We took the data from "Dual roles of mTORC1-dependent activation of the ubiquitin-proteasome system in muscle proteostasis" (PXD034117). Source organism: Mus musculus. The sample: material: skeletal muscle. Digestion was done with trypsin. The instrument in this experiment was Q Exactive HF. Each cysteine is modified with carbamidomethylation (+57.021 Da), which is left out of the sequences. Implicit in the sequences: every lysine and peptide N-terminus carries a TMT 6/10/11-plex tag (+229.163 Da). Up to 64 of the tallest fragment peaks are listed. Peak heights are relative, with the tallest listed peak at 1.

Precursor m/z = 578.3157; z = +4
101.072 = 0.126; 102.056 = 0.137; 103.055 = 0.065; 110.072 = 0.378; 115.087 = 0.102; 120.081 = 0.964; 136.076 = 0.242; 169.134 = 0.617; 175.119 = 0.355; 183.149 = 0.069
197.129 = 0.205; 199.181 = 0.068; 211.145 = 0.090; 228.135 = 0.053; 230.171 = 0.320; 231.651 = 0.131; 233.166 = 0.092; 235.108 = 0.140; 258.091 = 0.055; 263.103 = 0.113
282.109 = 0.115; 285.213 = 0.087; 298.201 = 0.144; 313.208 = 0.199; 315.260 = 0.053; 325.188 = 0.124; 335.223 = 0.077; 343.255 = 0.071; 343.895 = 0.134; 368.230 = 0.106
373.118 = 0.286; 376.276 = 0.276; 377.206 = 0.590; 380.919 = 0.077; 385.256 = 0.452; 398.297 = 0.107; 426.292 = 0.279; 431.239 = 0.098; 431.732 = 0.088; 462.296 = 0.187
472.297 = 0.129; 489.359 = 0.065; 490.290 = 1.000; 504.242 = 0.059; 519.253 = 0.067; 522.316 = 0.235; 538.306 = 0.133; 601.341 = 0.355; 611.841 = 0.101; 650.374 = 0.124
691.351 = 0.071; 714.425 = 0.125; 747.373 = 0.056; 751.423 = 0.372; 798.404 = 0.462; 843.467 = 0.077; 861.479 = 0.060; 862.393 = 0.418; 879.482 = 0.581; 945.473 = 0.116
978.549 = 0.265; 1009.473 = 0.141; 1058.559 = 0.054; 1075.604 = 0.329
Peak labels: 101.072 -> imm Q | 110.072 -> imm H | 120.081 -> imm F | 169.134 -> internal-PV-CO | 175.119 -> y1 | 183.149 -> internal-IP-CO | 197.129 -> internal-PV | 211.145 -> internal-IP | 228.135 -> internal-VQ | 230.171 -> whole tag | 235.108 -> internal-DF-CO | 258.091 -> internal-PC | 263.103 -> internal-DF | 325.188 -> internal-PVQ | 368.230 -> y3-NH3 | 373.118 -> internal-PCD | 377.206 -> b1 | 385.256 -> y3 | 426.292 -> b2-CH4SO | 431.239 -> y7-H2O²⁺ | 431.732 -> y7-NH3²⁺ | 462.296 -> a2 | 490.290 -> b2 | 522.316 -> y4 | 538.306 -> y9²⁺ | 650.374 -> y5 | 691.351 -> internal-PVQTQH | 747.373 -> b4 | 751.423 -> y6 | 798.404 -> b5-CH4SO | 861.479 -> y7-H2O | 862.393 -> b5 | 879.482 -> y7 | 945.473 -> b6-CH4SO | 978.549 -> y8 | 1009.473 -> b6 | 1058.559 -> b7-CH4SO | 1075.604 -> y9
Candidate: M[Oxidation]IPCDFLIPVQTQHPIR
Conf.: very strong
Other candidates: none close
Mods: oxidation on M1; Share of listed intensity explained: 76%; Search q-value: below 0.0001; Observed mass: 2309.234 Da; Order not shown by the fragments: P3-C4, P15-I16